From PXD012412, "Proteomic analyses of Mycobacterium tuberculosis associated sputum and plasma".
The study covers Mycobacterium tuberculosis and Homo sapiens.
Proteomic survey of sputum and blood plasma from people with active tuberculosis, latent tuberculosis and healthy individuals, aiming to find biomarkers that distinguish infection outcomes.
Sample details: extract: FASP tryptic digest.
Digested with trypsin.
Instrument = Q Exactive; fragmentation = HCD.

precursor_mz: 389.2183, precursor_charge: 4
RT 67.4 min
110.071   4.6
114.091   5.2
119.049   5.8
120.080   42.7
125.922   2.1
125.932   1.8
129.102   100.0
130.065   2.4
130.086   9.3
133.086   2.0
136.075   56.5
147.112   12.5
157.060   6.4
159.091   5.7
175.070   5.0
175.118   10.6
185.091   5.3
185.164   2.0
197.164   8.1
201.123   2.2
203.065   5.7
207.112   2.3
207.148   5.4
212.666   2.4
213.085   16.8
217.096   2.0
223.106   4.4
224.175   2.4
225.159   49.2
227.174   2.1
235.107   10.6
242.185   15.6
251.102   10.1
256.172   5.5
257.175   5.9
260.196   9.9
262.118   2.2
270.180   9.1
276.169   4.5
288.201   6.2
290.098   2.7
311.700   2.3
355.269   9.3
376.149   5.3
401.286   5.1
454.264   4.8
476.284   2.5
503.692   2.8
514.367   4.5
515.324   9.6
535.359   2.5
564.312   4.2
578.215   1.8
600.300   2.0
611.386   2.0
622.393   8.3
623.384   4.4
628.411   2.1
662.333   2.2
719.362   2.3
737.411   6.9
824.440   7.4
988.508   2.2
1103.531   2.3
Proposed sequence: IKIPDYSDSFKIK
Match confidence: near certain, 99%
Competing matches: nothing close
Molecular formula: C73H116N16O21
Precursor error: -3.9 ppm
Intensity explained: 75%
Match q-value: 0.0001
From protein: Bactericidal permeability-increasing protein (BPI, P17213)
Taxon: Homo sapiens
Observed mass: 1552.844 Da
Stretches of unproven order: I1-K2, P4-Y6, F10-K11
Fragment matches:
110.071   4.6 n/a
114.091   5.2 n/a
119.049   5.8 n/a
120.080   42.7 immonium F
125.922   2.1 n/a
125.932   1.8 n/a
129.102   100.0 y1-H2O
130.065   2.4 n/a
130.086   9.3 y1-NH3
133.086   2.0 n/a
136.075   56.5 immonium Y
147.112   12.5 y1
157.060   6.4 n/a
159.091   5.7 n/a
175.070   5.0 int. SD-CO
175.118   10.6 n/a
185.091   5.3 int. PD-CO
185.164   2.0 n/a
197.164   8.1 n/a
201.123   2.2 n/a
203.065   5.7 int. SD
207.112   2.3 int. SF-CO
207.148   5.4 n/a
212.666   2.4 n/a
213.085   16.8 int. PD
217.096   2.0 int. SF-H2O
223.106   4.4 int. YS-CO
224.175   2.4 b2-H2O
225.159   49.2 b2-NH3
227.174   2.1 n/a
235.107   10.6 int. SF
242.185   15.6 b2
251.102   10.1 int. YS
256.172   5.5 n/a
257.175   5.9 n/a
260.196   9.9 y2
262.118   2.2 n/a
270.180   9.1 n/a
276.169   4.5 int. FK
288.201   6.2 n/a
290.098   2.7 int. SDS
311.700   2.3 y5++
355.269   9.3 b3
376.149   5.3 int. PDY
401.286   5.1 n/a
454.264   4.8 int. KIPD
476.284   2.5 int. SFKI
503.692   2.8 n/a
514.367   4.5 n/a
515.324   9.6 n/a
535.359   2.5 y4
564.312   4.2 n/a
578.215   1.8 n/a
600.300   2.0 y10++
611.386   2.0 n/a
622.393   8.3 y5
623.384   4.4 n/a
628.411   2.1 n/a
662.333   2.2 n/a
719.362   2.3 n/a
737.411   6.9 y6
824.440   7.4 y7
988.508   2.2 n/a
1103.531   2.3 n/a